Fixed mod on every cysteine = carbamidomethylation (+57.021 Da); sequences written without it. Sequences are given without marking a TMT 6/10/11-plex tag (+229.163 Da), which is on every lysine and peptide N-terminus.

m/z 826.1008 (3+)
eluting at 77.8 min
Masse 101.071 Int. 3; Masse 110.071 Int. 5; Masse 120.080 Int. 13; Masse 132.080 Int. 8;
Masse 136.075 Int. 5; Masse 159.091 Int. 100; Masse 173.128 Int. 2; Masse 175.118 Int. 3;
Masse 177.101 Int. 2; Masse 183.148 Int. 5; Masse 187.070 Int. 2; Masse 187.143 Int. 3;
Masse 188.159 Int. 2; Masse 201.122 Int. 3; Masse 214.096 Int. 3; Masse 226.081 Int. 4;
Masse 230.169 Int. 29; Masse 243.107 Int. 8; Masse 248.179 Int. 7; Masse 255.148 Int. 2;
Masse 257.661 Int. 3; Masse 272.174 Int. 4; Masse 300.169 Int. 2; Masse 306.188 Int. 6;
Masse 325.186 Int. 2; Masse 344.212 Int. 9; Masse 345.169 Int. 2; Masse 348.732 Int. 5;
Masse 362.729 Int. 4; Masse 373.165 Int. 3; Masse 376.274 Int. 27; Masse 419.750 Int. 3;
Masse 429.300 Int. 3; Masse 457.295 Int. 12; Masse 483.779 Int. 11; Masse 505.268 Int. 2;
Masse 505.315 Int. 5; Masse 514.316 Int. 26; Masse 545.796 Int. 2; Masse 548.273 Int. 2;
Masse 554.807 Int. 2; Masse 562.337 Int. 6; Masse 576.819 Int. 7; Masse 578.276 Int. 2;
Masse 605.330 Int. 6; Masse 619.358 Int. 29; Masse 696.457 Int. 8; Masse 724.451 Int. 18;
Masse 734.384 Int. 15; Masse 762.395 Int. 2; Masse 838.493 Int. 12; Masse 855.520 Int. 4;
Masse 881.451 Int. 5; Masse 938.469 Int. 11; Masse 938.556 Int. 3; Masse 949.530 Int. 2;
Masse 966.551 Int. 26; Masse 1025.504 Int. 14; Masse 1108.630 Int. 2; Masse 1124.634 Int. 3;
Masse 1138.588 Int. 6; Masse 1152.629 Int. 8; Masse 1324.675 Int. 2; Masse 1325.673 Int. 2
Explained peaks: 101.071 = imm. Q, 120.080 = imm. F, 159.091 = imm. W, 173.128 = internal LS-CO, 187.070 = internal GE, 201.122 = internal LS, 230.169 = tag ion, 243.107 = internal NQ, 272.174 = internal WL-CO, 300.169 = internal WL, 325.186 = internal PIN, 344.212 = b1, 345.169 = internal WW-CO, 373.165 = internal WW, 376.274 = y1, 429.300 = a2, 457.295 = b2, 505.315 = y2, 514.316 = b3, 562.337 = y3, 619.358 = y4, 696.457 = a5, 724.451 = b5, 734.384 = y5, 838.493 = b6, 881.451 = y6, 938.469 = y7, 938.556 = a7, 949.530 = b7-NH3, 966.551 = b7, 1025.504 = y8, 1124.634 = a8, 1138.588 = y9, 1152.629 = b8, 1324.675 = y10, 1325.673 = y10 13C
Proposed sequence: NLGPINQWWLSGFDGGEK
Reliability: 99%
Mods: only the fixed ones; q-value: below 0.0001; Organism: Mus musculus; Order not fixed by the main ion series: P4-I5

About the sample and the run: Biological source: Mus musculus. Recorded for this sample: material: CD4+ T cell blasts; extract: streptavidin affinity purification; mixed: p110δ-AviTag vs control pull-down, unstimulated vs TCR-stimulated. For digestion, trypsin was used. Acquisition: HCD on Q Exactive Plus.